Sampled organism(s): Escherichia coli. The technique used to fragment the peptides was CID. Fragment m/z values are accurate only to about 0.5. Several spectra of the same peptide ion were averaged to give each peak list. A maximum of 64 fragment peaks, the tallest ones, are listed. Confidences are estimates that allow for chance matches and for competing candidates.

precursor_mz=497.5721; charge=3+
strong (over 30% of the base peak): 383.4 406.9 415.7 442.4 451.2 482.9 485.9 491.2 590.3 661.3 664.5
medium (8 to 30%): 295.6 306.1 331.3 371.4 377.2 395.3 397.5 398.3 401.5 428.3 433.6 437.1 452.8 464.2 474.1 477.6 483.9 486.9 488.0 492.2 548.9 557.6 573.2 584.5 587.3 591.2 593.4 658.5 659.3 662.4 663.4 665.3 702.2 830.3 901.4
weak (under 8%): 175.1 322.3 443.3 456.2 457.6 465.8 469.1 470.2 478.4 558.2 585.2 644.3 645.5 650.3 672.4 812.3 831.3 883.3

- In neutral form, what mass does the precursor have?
  1489.694 Da, from (m/z − 1.00728) × 3.

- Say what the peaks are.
  175.1,y1
295.6,y5(2+)
306.1,y2
331.3,y6(2+)
377.2,y3
395.3,y8(2+)
415.7,b9(2+)
442.4,b10-H2O(2+)
451.2,b10(2+)
452.8,y9(2+)
491.2,y4
492.2,y4 M+1
548.9,b12-H2O(2+)
557.6,b12(2+)
573.2,y5-NH3
587.3,b6
590.3,y5
591.2,y5 M+1
593.4,b13(2+)
644.3,y6-NH3
661.3,y6
662.4,y6 M+1
702.2,b7
812.3,b9-H2O
830.3,b9
831.3,b9 M+1
883.3,b10-H2O
901.4,b10

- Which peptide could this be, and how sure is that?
  GDKNTADGAAVNAMR
Probability: 99%

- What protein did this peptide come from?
  Fructose-1,6-bisphosphatase 1 class 2 (glpX, P0A9C9), residues 27 to 41.

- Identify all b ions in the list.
  b6, b7, b9, b10, b12 and b13.

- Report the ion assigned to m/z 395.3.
  m/z 395.3 is labelled y8(2+), which refers to the last 8 residues (GAAVNAMR), charge 2+.